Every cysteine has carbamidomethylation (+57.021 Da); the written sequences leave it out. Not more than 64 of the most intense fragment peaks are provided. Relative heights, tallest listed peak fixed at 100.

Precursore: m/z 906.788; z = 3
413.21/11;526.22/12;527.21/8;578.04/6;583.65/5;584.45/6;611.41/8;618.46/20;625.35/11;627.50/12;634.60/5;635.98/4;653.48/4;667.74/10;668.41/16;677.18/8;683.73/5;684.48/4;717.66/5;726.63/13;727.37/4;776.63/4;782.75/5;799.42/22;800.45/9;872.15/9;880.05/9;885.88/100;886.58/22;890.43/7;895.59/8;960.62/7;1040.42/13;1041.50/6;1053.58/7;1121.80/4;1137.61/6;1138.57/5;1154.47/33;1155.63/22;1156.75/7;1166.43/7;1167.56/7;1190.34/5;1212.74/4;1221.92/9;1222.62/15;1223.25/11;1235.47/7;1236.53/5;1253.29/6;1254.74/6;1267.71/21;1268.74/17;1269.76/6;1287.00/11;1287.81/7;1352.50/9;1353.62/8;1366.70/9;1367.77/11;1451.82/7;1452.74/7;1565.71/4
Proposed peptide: unassigned
Measured neutral mass: 2717.342 Da

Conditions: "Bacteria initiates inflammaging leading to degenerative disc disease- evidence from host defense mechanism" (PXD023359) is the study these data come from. The sample is from Homo sapiens. The protease used was trypsin. These are CID spectra acquired on LTQ Orbitrap Velos. Fragment tolerance: 0.5 m/z.